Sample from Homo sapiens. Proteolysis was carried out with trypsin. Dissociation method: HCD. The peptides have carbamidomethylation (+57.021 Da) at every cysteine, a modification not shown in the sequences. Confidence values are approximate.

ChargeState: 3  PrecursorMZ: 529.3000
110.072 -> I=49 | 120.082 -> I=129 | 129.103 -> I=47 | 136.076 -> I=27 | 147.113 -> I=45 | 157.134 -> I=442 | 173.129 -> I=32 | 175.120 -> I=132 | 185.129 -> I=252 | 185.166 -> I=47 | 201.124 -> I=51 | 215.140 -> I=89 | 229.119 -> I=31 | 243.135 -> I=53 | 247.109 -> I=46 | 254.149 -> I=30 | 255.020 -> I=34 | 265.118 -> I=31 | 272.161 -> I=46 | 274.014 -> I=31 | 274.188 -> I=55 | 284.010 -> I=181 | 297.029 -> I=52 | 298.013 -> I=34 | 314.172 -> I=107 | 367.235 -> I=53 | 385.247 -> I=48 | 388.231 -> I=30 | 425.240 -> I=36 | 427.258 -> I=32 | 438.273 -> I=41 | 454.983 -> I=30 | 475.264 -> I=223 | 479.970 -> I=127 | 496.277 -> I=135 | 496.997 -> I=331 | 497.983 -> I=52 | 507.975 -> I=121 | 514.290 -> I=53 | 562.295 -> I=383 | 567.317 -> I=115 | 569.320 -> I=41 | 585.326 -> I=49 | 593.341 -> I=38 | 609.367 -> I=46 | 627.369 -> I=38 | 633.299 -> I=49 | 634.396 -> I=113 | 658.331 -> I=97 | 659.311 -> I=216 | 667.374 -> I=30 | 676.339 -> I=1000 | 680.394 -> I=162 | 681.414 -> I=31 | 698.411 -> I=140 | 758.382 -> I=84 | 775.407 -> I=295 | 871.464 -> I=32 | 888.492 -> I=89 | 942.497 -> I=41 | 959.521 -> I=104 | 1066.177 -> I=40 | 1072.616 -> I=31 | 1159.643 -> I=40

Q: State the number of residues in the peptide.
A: It contains 15 residues.

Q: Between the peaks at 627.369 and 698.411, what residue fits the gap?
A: The distance between the peaks is 71.042, which fits the residue mass of alanine (A), 71.037.

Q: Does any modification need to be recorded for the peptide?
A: No reportable modification.

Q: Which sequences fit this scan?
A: {"ALELSLALVNSSNVR": "fairly confident"}

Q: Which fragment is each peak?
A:
a2: 157.134
internal-LS-CO: 173.129
y1: 175.120
b2: 185.129
internal-LS: 201.124
internal-LE-CO: 215.140
internal-LE: 243.135
internal-SLA-H2O: 254.149
internal-SLA: 272.161
y2: 274.188
b3: 314.172
internal-LSLA: 385.247
y3: 388.231
b4: 427.258
y4: 475.264
b5-H2O: 496.277
b5: 514.290
y5: 562.295
b6-H2O: 609.367
b6: 627.369
y6-H2O: 658.331
y6-NH3: 659.311
y6: 676.339
b7-H2O: 680.394
b7: 698.411
y7-NH3: 758.382
y7: 775.407
y8-NH3: 871.464
y8: 888.492
y9-NH3: 942.497
y9: 959.521
y10: 1072.616
y11: 1159.643

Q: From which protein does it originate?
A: AP-1 complex subunit gamma-like 2 (AP1G2, O75843), residues 366 to 380.

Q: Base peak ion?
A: Peak at m/z 676.339, assigned y6: the last 6 residues (NSSNVR), charge 1+.

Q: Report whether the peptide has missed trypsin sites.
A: There are none.

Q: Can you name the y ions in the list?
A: y1, y2, y3, y4, y5, y6, y7, y8, y9, y10 and y11.